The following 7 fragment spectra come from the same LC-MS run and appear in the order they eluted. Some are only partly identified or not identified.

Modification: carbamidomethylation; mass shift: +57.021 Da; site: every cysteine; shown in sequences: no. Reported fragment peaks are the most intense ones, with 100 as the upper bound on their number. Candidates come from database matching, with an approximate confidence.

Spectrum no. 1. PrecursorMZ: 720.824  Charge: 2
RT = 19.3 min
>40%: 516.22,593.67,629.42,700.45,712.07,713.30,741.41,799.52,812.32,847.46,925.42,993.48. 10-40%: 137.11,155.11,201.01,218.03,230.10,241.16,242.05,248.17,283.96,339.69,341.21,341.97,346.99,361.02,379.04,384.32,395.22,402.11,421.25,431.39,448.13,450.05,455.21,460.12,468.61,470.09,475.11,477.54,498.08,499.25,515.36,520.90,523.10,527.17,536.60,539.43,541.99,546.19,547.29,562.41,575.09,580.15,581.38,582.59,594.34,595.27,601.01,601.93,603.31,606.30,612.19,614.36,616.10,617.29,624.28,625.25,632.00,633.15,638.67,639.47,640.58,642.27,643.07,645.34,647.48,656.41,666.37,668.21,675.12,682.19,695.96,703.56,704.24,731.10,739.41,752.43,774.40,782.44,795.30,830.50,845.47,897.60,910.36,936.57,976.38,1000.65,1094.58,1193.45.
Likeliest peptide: CGETGHVAINCSK(+8)
How sure: 99%
Next best: none
Peak assignments: {"155.11": "y1", "242.05": "y2", "402.11": "y3", "516.22": "y4", "629.42": "y5", "700.45": "y6", "799.52": "y7", "936.57": "y8", "993.48": "y9", "1094.58": "y10", "218.03": "b2", "346.99": "b3", "448.13": "b4", "642.27": "b6", "741.41": "b7", "812.32": "b8", "925.42": "b9", "137.11": "y1-H2O", "624.28": "b6-H2O", "712.07": "prec-H2O^2+"}

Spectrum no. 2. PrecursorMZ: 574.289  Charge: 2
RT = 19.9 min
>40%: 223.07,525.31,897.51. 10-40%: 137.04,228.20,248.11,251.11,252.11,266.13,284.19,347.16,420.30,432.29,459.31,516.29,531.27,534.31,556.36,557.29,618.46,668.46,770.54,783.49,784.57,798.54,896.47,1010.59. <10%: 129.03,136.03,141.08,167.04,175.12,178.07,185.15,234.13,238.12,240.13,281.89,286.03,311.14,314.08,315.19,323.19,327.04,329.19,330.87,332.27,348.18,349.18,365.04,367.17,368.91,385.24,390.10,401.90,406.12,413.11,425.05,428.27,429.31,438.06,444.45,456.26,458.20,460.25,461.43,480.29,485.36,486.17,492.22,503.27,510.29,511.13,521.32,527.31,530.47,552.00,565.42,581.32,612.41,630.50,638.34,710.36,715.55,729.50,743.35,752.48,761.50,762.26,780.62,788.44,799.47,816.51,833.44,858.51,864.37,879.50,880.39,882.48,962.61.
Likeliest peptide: HINDSAPEVR(+10)
How sure: 99%
Next best: none
Peak assignments: {"185.15": "y1", "284.19": "y2", "510.29": "y4", "581.32": "y5", "668.46": "y6", "783.49": "y7", "897.51": "y8", "1010.59": "y9", "251.11": "b2", "480.29": "b4", "638.34": "b6", "864.37": "b8", "879.50": "y8-H2O", "347.16": "b3-H2O", "223.07": "a2", "565.42": "prec-H2O^2+"}

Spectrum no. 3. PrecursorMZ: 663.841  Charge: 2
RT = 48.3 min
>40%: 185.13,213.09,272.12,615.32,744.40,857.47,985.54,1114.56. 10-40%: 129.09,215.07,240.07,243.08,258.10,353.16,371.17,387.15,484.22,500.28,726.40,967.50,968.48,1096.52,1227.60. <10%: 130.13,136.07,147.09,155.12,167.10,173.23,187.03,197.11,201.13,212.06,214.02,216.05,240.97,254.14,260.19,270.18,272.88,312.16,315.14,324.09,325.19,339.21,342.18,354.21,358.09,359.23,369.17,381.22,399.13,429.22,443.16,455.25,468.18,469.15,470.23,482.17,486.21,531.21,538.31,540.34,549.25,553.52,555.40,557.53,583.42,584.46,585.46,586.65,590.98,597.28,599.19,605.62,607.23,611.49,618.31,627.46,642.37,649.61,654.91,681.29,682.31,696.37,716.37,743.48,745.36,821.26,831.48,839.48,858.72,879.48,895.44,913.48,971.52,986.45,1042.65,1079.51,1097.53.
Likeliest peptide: VLEQLEDLDSR(+10)
How sure: 99%
Next best: none
Peak assignments: {"272.12": "y2", "387.15": "y3", "500.28": "y4", "615.32": "y5", "744.40": "y6", "857.47": "y7", "985.54": "y8", "1114.56": "y9", "1227.60": "y10", "213.09": "b2", "342.18": "b3", "470.23": "b4", "583.42": "b5", "167.10": "y1-H2O", "254.14": "y2-H2O", "369.17": "y3-H2O", "597.28": "y5-H2O", "726.40": "y6-H2O", "839.48": "y7-H2O", "967.50": "y8-H2O", "968.48": "y8-NH3", "484.22": "y8-H2O^2+", "1096.52": "y9-H2O", "555.40": "a5", "185.13": "y1 or a2", "584.46": "b5 13C", "745.36": "y6 13C", "986.45": "y8 13C"}

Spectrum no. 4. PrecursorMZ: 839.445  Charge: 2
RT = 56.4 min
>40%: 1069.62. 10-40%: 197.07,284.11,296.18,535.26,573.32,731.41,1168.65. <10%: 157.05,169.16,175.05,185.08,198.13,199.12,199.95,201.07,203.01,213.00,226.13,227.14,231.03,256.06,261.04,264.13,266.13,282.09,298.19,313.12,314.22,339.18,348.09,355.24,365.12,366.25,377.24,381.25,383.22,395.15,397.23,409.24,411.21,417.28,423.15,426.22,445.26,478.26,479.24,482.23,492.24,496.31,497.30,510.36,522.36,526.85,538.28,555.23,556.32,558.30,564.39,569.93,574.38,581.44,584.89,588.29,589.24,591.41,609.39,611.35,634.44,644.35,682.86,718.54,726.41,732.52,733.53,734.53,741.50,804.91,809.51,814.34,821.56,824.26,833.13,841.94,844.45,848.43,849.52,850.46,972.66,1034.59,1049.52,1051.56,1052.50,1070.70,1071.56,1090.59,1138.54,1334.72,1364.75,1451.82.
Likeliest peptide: VMIPVPAGVEDGQTVR(+10)
How sure: 60%
Next best: none
Peak assignments: {"185.08": "y1", "284.11": "y2", "814.34": "y7", "1138.54": "y11", "569.93": "y11^2+", "1334.72": "y13", "266.13": "y2-H2O", "496.31": "y4-NH3", "522.36": "b5-H2O", "203.01": "a2", "609.39": "a6"}

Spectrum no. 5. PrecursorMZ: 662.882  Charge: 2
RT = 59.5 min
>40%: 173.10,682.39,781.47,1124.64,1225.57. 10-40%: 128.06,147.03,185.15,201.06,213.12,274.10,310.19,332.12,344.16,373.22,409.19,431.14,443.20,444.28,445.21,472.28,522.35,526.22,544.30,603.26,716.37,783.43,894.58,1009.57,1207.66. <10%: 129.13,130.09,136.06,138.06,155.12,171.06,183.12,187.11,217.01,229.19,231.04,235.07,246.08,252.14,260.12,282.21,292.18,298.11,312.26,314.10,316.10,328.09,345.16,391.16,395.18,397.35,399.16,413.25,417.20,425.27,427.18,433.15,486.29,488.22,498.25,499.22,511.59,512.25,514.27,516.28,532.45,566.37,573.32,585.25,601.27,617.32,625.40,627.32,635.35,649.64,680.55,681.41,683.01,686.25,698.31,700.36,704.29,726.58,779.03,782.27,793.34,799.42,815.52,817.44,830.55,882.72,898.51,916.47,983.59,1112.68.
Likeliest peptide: VLETVGVFEVPK(+8)
How sure: 90%
Next best: none
Peak assignments: {"155.12": "y1", "252.14": "y2", "627.32": "y5", "783.43": "y7", "983.59": "y9", "1112.68": "y10", "1225.57": "y11", "213.12": "b2", "443.20": "b4", "698.31": "b7", "138.06": "y1-NH3", "235.07": "y2-NH3", "1207.66": "y11-H2O", "425.27": "b4-H2O", "185.15": "a2", "314.10": "a3", "514.27": "a5"}

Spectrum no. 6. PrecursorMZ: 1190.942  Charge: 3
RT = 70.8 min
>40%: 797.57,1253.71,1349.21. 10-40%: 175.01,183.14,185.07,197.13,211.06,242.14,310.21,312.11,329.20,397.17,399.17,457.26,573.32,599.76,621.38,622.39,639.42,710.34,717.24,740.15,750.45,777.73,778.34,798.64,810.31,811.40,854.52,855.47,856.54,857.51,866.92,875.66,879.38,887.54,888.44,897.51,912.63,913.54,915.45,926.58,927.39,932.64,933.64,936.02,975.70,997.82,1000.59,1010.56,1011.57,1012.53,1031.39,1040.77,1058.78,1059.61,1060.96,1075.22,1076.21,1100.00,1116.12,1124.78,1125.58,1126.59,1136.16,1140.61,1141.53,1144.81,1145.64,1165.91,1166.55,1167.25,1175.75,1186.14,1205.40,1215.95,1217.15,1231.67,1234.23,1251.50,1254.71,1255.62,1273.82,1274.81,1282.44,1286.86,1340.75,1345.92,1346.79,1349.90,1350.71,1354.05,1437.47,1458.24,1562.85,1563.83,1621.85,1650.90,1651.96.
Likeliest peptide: QLSPTEAFPVLVGDMDNSGSLNAQVIHQLGPGLR(+10)
How sure: 90%
Next best: none
Peak assignments: {"185.07": "y1", "622.39": "y6", "750.45": "y7", "887.54": "y8", "1000.59": "y9", "879.38": "y17^2+", "936.02": "y18^2+", "1144.81": "y22^2+", "1251.50": "y24^2+", "1349.21": "y26^2+", "1458.24": "y28^2+", "1621.85": "y31^2+", "242.14": "b2", "329.20": "b3", "710.34": "b7-NH3", "312.11": "b3-NH3 or y6^2+", "888.44": "y8 13C"}

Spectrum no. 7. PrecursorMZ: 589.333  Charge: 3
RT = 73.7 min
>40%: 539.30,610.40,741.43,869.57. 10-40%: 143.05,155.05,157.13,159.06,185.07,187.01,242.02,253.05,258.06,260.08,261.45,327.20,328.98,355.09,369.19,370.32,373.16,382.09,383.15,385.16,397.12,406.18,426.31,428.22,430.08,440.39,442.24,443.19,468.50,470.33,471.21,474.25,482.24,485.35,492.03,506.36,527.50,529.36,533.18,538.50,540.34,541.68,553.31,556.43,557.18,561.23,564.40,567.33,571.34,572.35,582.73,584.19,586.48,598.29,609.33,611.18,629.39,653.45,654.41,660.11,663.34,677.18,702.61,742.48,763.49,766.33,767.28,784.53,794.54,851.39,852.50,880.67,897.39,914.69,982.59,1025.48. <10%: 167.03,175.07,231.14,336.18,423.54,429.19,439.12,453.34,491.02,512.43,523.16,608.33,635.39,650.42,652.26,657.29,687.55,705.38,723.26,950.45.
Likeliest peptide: IAEGVNSLLQMAGLLAR(+10)
How sure: 99%
Next best: none
Peak assignments: {"369.19": "y3", "482.24": "y4", "539.30": "y5", "610.40": "y6", "741.43": "y7", "869.57": "y8", "982.59": "y9", "492.03": "y9^2+", "470.33": "b5", "584.19": "b6", "897.39": "b9", "1025.48": "b10", "157.13": "a2", "185.07": "y1 or b2", "540.34": "y5 13C", "742.48": "y7 13C"}

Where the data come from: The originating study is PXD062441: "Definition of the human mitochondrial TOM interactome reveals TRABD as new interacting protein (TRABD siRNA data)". Organism(s): Homo sapiens. Sample conditions: strain: HEK293 Flp-In T-REx; material: whole cell lysate; medium: SILAC DMEM high glucose with 10% dialyzed FBS; time: 72 h after siRNA transfection; silac mix: TRABD siRNA versus non-targeting siRNA. Proteins were cut into peptides with trypsin. Which instrument and fragmentation? Orbitrap Ascend and HCD. The fragment scans are low resolution (about ±0.5 m/z).